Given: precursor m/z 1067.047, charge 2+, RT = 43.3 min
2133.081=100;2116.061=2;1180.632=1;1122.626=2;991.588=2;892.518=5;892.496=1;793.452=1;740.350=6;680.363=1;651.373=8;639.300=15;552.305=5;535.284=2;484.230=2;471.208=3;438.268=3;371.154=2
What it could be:
1. VPLGANVQIVMGDVTPASDLH - 90%
Modified residues: none; Matched intensity: 94%; Backbone bonds with an ion: 9 of 20; Protein match: Laccase BP76 (A0A0S3AND7); Termini: one end was not made by the enzyme; Order not fixed by the main ion series: V1-A5, Q8-I9, G12-V14, P16-A17, S18-H21
Marked peaks: 371.154 = int. PASD; 438.268 = b5; 471.208 = y4; 535.284 = b6-17; 552.305 = b6; 639.300 = y6; 651.373 = b7; 740.350 = y7; 892.518 = b9; 991.588 = b10; 1122.626 = b11; 2133.081 = prec

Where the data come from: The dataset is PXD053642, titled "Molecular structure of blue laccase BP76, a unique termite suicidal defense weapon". The sample was sourced from Neocapritermes taracua. The protease used was trypsin. MS instrument: timsTOF SCP.